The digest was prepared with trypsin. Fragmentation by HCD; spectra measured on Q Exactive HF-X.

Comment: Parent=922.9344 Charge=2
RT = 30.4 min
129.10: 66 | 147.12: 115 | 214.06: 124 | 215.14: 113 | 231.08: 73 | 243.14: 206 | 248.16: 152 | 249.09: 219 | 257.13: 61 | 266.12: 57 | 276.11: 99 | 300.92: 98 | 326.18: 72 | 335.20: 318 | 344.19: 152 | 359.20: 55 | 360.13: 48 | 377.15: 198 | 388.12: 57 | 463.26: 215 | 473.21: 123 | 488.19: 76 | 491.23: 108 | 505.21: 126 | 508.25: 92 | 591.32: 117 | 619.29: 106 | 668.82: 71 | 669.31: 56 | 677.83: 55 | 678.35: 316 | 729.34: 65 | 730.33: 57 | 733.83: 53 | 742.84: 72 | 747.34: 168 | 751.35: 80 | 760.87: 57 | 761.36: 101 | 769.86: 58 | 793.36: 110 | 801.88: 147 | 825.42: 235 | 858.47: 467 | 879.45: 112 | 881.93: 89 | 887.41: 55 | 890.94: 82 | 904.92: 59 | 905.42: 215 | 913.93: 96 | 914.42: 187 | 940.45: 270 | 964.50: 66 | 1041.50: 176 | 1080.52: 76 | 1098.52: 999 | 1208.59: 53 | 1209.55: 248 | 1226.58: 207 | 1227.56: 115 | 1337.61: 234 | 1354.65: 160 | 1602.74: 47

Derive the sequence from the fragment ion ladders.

The precursor ion at m/z 922.9344 carries charge 2+, so its neutral mass is 1843.854 Da.

y ions read from the C-terminal end; the starting point is water plus a proton (19.018):
y1 147.12: +128.10 = K
y2 248.16: +101.04 = T
y3 335.20: +87.04 = S
y4 463.26: +128.06 = Q
y5 591.32: +128.06 = Q
y6 678.35: +87.03 = S
y7 825.42: +147.07 = F
y8 940.45: +115.03 = D
y9 1041.50: +101.05 = T
y10 1098.52: +57.02 = G
y11 1226.58: +128.06 = Q
y12 1354.65: +128.07 = Q
y14 1602.74: +248.09 = a gap consistent with M(+15.99) + T
Last y ion to whole peptide (MH+): 242.12 = a gap consistent with E + L/I, or K + N

b ions, from the N-terminus, starting at a proton (1.007):
b2 243.14: +242.13 = a gap consistent with E + L/I, or K + N
b3 344.19: +101.05 = T
b4 491.23: +147.04 = M(+15.99)
b5 619.29: +128.06 = Q
b6 747.34: +128.05 = Q
b8 905.42: +158.08 = a gap consistent with A + S, or G + T

Reading, N- to C-terminus: [gap 242.13]TM[Oxidation]QQGTDFSQQSTK (unresolved stretches are given as masses).

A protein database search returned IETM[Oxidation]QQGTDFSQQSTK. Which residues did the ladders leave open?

Gap 242.13 -> IE (242.127)
Its calculated mass is 1843.826 Da, and the precursor gives 1843.854.

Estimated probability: 99%
Interpreted peaks: 129.10 is y1-H2O | 147.12 is y1 | 215.14 is a2 | 231.08 is internal TM[Oxidation]-H2O | 243.14 is b2 | 248.16 is y2 | 249.09 is internal TM[Oxidation] | 257.13 is internal QQ | 276.11 is internal M[Oxidation]Q | 326.18 is b3-H2O | 335.20 is y3 | 344.19 is b3 | 377.15 is internal TM[Oxidation]Q | 463.26 is y4 | 473.21 is b4-H2O | 491.23 is b4 | 505.21 is internal TM[Oxidation]QQ | 591.32 is y5 | 619.29 is b5 | 668.82 is y12-H2O^2+ | 669.31 is y12-NH3^2+ | 677.83 is y12^2+ | 678.35 is y6 | 729.34 is b6-H2O | 730.33 is b6-NH3 | 742.84 is y13-NH3^2+ | 747.34 is b6 | 751.35 is y13^2+ | 793.36 is y14-NH3^2+ | 801.88 is y14^2+ | 825.42 is y7 | 887.41 is b8-H2O | 890.94 is precursor-CH4SO^2+ | 905.42 is b8 | 913.93 is precursor-H2O^2+ | 914.42 is precursor-NH3^2+ | 940.45 is y8 | 1041.50 is y9 | 1080.52 is y10-H2O | 1098.52 is y10 | 1208.59 is y11-H2O | 1209.55 is y11-NH3 | 1226.58 is y11 | 1337.61 is y12-NH3 | 1354.65 is y12 | 1602.74 is y14